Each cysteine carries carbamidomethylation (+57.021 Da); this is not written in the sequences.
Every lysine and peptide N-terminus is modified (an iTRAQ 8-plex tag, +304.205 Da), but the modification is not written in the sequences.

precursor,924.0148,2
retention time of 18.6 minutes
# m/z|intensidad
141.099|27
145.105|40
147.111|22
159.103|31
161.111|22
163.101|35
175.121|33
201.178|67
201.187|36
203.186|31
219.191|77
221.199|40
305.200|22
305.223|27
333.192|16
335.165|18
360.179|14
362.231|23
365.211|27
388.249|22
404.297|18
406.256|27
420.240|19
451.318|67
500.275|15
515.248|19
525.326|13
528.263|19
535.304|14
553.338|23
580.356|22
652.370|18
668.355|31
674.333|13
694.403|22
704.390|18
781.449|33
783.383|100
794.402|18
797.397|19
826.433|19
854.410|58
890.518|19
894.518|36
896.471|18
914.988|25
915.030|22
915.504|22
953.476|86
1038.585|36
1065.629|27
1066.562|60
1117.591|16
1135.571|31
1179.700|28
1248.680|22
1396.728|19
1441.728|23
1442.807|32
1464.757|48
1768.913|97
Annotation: 406.26 (b1), 451.32 (y1), 525.33 (a2), 553.34 (b2), 580.36 (y2), 668.36 (b3), 694.40 (y3), 781.45 (y4), 783.38 (b4), 854.41 (b5), 894.52 (y5), 914.99 (p-H2O^2), 915.50 (p-NH3^2), 953.48 (b6), 1066.56 (b7), 1135.57 (b8-H2O), 1441.73 (y10)
Peptide matches:
- TFDDAVLSNEK (confidence 99%)
Formula: C67[13C]14H131N19[15N]2O27; Monoisotopic mass: 1845.9934 Da; Mass error: +11.7 ppm; Intensity explained: 36%; Bond coverage: 10 of 10; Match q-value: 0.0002; Protein match: protein disulfide-isomerase (Ahy_A07g037335, A0A444Y916); Residues: 432-442

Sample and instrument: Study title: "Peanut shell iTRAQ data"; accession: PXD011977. Sample organism: Arachis hypogaea. The digestion used trypsin. The instrument used was TripleTOF 5600.